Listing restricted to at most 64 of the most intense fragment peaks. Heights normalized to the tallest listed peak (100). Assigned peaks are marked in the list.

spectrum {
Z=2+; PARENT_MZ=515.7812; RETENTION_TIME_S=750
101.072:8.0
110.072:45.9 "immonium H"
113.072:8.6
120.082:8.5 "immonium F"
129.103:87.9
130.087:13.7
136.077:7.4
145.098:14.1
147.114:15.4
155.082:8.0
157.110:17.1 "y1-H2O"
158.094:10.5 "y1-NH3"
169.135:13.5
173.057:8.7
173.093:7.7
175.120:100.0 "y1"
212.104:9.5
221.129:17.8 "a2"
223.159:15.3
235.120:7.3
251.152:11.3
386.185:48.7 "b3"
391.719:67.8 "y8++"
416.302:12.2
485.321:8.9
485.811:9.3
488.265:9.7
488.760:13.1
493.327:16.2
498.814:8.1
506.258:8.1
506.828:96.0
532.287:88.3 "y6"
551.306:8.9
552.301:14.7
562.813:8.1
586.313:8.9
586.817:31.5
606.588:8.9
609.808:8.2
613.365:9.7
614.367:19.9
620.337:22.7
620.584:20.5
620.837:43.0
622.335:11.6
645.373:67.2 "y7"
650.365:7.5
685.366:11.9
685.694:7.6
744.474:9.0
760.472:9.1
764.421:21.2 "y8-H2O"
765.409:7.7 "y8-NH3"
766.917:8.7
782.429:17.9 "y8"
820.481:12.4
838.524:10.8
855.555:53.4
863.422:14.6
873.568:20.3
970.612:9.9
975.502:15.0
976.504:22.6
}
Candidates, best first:
1) TFHIGGTAAR [0.90]
Modifications: none; Bond coverage: 4 of 9; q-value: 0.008; Order taken from the database: T1-F2, G5-A9

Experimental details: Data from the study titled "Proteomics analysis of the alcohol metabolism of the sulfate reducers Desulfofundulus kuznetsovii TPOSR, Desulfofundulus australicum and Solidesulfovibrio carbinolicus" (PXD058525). Sample details: material: cells; genotype: wild type; treatment: electron donor: ethanol; dose: 20 mM; medium: sulfate basal medium with cobalt and vitamin B12; time: mid-exponential phase. Proteins were proteolysed with trypsin. Peptides were fragmented with HCD and the spectra were recorded on Orbitrap Exploris 480.